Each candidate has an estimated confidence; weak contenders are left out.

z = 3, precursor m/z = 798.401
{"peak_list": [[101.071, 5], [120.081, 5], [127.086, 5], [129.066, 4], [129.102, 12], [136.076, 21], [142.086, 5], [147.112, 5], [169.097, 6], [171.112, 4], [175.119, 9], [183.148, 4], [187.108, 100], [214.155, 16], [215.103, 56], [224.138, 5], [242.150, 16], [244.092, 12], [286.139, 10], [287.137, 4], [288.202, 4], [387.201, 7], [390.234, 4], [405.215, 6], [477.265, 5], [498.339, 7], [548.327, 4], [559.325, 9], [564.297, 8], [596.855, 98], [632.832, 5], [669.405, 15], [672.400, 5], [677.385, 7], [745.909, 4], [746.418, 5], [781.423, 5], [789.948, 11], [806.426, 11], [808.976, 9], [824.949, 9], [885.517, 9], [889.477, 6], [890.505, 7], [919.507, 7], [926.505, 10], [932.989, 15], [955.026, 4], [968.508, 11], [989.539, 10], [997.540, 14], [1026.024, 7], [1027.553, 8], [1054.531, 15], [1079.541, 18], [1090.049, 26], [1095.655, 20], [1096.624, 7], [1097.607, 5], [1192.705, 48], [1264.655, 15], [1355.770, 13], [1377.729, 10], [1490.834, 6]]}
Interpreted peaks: 147.112: y1+, 390.234: y4+, 477.265: y5+, 564.297: y6+, 677.385: y7+, 806.426: y8+, 919.507: y9+, 1079.541: y10+, 1264.655: y11+, 632.832: y11++, 1377.729: y12+, 1490.834: y13+, 745.909: y13++, 824.949: y15++, 889.477: y16++, 932.989: y17++, 968.508: y18++, 1026.024: y19++, 1054.531: y20++, 1090.049: y21++, 215.103: b2+, 286.139: b3+, 129.102: y1-H2O+, 187.108: a2+, 101.071: int. AG-CO, 129.066: int. AG, 171.112: int. VA, 244.092: int. AGD
Assignment: DVAGDASESALLK[+57.0215]C[+57.0215]IELSSGSVK
Certainty: 90%
Other contenders: none found
Calculated mass: 2392.1792 Da
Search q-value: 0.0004
Protein: Sodium/potassium-transporting ATPase subunit alpha-3 (Atp1a3, Q6PIC6)
Species: Mus musculus
Residues the ladder does not order: D1-V2, S9-A10, G20-V22

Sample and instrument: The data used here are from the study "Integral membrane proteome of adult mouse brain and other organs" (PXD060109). Species: Mus musculus. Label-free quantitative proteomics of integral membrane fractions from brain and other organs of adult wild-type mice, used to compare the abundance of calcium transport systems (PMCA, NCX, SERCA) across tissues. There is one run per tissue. Recorded for this sample: genotype: wild type; material: forebrain; extract: integral membrane fraction (carbonate-extracted); time: adult. The peptides result from digestion with trypsin.